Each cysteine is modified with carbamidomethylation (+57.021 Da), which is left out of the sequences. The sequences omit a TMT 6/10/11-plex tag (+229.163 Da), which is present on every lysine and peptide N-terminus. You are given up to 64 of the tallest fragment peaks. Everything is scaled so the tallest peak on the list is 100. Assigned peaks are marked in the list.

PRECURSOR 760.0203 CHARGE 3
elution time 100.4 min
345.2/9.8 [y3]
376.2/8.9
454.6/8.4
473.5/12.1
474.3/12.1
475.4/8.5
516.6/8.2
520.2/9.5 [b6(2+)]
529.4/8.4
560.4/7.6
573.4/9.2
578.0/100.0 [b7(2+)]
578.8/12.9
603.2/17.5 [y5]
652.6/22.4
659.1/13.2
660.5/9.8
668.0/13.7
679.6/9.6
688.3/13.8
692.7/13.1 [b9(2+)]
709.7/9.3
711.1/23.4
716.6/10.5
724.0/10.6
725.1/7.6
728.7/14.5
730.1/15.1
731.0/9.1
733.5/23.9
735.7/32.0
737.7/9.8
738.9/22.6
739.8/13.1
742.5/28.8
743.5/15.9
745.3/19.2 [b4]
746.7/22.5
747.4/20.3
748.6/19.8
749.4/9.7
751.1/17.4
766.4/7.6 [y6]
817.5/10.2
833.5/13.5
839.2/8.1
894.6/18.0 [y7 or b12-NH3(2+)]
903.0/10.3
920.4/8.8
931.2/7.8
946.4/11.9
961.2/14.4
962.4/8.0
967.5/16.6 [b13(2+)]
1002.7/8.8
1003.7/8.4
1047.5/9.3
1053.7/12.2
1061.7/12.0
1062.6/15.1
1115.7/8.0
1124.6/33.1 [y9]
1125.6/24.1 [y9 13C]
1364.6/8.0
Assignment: RAQCYMDTEQYEEAVR
Assignment confidence: almost certain
Mods: only the fixed ones; Theoretical neutral mass: 2277.0357 Da; Error: +1.5 ppm; Share of listed intensity explained: 28%; Cleavages seen: 7 of 15; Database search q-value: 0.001; Measured neutral mass: 2277.039 Da

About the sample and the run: Species sampled: Homo sapiens. Cleaved with trypsin. Peptides were fragmented with CID and the spectra were recorded on Orbitrap Fusion. MS2 resolution: low (0.5 m/z tolerance).